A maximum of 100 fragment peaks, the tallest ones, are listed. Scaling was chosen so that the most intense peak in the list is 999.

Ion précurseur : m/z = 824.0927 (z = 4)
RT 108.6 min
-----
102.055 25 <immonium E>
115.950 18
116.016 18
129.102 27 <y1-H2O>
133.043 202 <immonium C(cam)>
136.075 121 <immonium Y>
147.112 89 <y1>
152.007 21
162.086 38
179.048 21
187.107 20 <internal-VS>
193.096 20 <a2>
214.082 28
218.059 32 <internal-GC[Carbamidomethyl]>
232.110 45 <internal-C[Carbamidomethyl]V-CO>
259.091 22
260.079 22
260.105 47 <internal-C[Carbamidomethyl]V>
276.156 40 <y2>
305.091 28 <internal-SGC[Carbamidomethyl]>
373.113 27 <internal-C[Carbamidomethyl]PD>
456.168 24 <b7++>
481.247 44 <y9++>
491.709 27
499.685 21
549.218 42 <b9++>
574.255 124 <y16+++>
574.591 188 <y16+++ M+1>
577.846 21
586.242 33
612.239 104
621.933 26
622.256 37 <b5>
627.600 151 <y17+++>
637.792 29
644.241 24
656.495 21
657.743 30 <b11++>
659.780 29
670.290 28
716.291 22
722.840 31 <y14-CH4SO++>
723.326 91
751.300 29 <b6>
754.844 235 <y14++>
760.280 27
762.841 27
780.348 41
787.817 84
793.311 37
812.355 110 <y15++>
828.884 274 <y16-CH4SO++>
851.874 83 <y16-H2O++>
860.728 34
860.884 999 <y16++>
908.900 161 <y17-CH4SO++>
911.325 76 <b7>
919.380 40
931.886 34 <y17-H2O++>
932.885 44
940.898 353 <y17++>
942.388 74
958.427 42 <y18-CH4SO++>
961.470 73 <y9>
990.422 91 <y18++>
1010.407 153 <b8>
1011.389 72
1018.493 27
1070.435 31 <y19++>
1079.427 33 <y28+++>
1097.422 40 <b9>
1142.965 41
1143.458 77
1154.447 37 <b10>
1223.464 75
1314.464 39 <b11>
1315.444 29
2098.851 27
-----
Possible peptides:
- GYYHTEC[Carbamidomethyl]VSGC[Carbamidomethyl]VC[Carbamidomethyl]PDGLM[Oxidation]DDGRGGC[Carbamidomethyl]VVEK, firm
Chemical formula: C133H205N39O49S5 | Monoisotopic mass: 3292.3352 Da | Error: +2.0 ppm | Stretches of unproven order: Y2-T5, G16-D20, G21-V27

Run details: Biological source: Homo sapiens. Recorded for this sample: material: colorectal tissue, microdissected cells (FFPE); clinical group: normal mucosa. Note that fragmentation was by HCD.